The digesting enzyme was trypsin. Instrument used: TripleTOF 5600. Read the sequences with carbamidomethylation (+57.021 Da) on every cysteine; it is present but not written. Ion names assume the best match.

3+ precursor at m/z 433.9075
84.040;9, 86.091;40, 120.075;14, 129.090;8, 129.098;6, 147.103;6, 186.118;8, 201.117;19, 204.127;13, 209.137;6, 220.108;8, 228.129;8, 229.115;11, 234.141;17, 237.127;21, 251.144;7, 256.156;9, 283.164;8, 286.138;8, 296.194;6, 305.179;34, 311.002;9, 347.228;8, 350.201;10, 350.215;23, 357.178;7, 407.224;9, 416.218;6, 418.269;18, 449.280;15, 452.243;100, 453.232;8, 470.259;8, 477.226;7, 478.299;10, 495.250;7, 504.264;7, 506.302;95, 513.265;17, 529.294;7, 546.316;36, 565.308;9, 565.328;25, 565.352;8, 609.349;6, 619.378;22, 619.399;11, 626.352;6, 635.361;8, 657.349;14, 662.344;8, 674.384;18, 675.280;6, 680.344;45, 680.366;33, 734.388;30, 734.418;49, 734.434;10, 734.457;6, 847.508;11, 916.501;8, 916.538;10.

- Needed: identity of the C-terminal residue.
  That is lysine (K).

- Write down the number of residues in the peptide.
  It has 12 residues.

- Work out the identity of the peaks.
  y2 234.141; y3 347.228; y4 418.269; y5 546.316; y6 674.384; y8 916.501; b5 513.265; b6 626.352; y5-NH3 529.294; y6-NH3 657.349; b5-H2O 495.250

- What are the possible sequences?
  GVVQELQQAISK
Confidence: confident, 99%